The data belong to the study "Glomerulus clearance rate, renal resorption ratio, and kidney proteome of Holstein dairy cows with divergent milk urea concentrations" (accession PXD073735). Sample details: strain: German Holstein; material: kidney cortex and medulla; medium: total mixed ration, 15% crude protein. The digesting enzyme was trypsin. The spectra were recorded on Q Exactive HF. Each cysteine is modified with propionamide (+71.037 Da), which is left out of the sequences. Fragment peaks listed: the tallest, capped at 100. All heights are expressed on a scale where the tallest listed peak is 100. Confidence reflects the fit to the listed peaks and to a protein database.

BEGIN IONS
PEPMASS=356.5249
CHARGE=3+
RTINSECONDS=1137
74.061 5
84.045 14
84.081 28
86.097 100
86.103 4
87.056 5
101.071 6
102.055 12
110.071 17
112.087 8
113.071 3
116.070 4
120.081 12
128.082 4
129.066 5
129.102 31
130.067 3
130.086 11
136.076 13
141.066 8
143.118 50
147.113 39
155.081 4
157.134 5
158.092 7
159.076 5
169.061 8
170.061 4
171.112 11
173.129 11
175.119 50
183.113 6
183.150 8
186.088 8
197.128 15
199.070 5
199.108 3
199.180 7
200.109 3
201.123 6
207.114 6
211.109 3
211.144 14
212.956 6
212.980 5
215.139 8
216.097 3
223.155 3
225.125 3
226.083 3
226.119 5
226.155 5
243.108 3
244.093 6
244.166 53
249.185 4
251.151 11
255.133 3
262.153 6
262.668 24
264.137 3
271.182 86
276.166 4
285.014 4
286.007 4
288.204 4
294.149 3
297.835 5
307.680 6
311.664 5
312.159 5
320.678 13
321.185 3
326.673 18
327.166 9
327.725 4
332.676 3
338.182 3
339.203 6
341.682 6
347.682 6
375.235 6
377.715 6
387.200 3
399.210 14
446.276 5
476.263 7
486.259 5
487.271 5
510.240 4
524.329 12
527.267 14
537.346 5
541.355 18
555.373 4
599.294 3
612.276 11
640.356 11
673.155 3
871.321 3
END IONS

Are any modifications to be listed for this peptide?
Negative.

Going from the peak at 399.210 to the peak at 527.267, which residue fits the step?
Subtraction gives 128.057, which matches the residue mass of glutamine (Q) (128.059).

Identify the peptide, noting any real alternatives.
{"ANELLQHSR": 0.99}

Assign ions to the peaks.
175.119 = y1; 262.153 = y2; 399.210 = y3; 200.109 = y3²⁺; 527.267 = y4; 264.137 = y4²⁺; 640.356 = y5; 320.678 = y5²⁺; 186.088 = b2; 510.240 = y4-NH3; 255.133 = y4-H2O²⁺; 169.061 = b2-NH3; 158.092 = a2; 84.045 = imm. E-H2O; 86.097 = imm. L/I; 87.056 = imm. N; 101.071 = imm. Q; 102.055 = imm. E; 110.071 = imm. H; 112.087 = imm. R-NH3

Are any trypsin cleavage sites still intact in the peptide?
Missed sites: 0.

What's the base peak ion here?
m/z 86.097 is due to imm. L/I, that is, the immonium ion of leucine or isoleucine.

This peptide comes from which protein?
Nuclear pore complex protein Nup155 (NUP155, A0A3Q1M9F3), residues 935 to 943.

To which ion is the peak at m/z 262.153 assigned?
m/z: 262.153 | Ion: y2 | Description: the last 2 residues (SR), charge 1+